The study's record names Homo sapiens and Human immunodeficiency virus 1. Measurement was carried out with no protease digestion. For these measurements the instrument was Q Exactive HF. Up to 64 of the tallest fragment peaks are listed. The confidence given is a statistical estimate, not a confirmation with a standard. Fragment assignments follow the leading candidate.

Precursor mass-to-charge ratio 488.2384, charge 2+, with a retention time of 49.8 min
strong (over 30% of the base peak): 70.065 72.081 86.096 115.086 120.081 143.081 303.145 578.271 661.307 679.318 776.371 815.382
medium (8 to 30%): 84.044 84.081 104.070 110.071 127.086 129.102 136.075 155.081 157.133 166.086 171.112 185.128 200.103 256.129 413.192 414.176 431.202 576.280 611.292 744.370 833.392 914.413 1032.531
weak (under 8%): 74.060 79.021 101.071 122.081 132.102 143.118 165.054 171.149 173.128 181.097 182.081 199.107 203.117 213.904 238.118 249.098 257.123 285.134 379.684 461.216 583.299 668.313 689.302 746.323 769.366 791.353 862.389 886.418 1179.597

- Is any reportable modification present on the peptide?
  No reportable modification.

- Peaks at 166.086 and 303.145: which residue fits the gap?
  With a residue mass of 137.059, histidine (H) matches the gap of 137.059.

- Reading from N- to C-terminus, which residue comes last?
  The residue is phenylalanine (F).

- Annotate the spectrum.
  - 166.086: y(1)
- 303.145: y(2)
- 431.202: y(3)
- 578.271: y(4)
- 679.318: y(5)
- 776.371: y(6)
- 833.392: y(7)
- 143.081: b(2)
- 200.103: b(3)
- 285.134: y(2)-H2O
- 413.192: y(3)-H2O
- 414.176: y(3)-NH3
- 661.307: y(5)-H2O
- 379.684: y(6)-H2O^2+
- 815.382: y(7)-H2O
- 886.418: y(8)-H2O
- 115.086: a(2)
- 127.086: int. GP-CO
- 155.081: int. GP
- 171.112: int. PT-CO
- 181.097: int. PT-H2O
- 199.107: int. PT
- 238.118: int. GPT-H2O
- 256.129: int. GPT
- 611.292: int. PTFQH
- 70.065: P immonium
- 74.060: T immonium
- 84.044: Q-NH3 immonium
- 101.071: Q immonium
- 110.071: H immonium
- 120.081: F immonium

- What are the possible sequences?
  AAGPTFQHF
Probability: 99%
Also possible: nothing close

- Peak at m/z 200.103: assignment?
  For m/z 200.103, the assignment is b(3): the first 3 residues (AAG), charge 1+.